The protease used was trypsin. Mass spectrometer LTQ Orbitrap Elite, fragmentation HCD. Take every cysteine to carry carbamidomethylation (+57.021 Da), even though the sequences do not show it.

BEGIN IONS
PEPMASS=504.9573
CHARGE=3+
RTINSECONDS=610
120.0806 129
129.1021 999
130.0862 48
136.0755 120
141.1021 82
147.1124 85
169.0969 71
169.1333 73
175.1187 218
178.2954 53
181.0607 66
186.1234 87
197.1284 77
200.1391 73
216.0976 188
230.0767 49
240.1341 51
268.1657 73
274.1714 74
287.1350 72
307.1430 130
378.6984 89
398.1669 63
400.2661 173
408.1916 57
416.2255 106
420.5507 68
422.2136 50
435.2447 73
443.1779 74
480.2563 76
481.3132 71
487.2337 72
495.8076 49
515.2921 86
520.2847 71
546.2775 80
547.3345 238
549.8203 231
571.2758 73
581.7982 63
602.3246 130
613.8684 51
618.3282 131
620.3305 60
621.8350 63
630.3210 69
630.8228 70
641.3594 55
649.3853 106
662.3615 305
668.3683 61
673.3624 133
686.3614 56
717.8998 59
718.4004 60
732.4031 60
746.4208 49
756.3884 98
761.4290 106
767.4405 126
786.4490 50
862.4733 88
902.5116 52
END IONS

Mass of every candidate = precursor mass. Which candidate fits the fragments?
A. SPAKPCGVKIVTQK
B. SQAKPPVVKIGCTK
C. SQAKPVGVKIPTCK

Choice C, SQAKPVGVKIPTCK. A count of matched b and y ions gives 1 for A, 7 for B and 13 for C.

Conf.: near certain, 99%
Fragment assignments: 129.10 is y1-H2O; 130.09 is y1-NH3; 147.11 is y1; 216.10 is b2; 287.14 is b3; 307.14 is y2; 408.19 is y3; 481.31 is int PVGVK; 487.23 is y4-H2O; 495.81 is b10-H2O++; 549.82 is y10++; 613.87 is y11++; 618.33 is y5; 649.39 is y12++; 668.37 is b7; 746.42 is y6; 767.44 is b8; 902.51 is y8
Likely interfering peptide: GKKPTEDPANDTVDFPKR, charge 4, m/z 504.51; its peaks: 175.12 is y1; 186.12 is b2; 400.27 is y3; 547.33 is y4; 641.36 is b6; 662.36 is y5; 756.39 is b7; 761.43 is y6; 862.47 is y7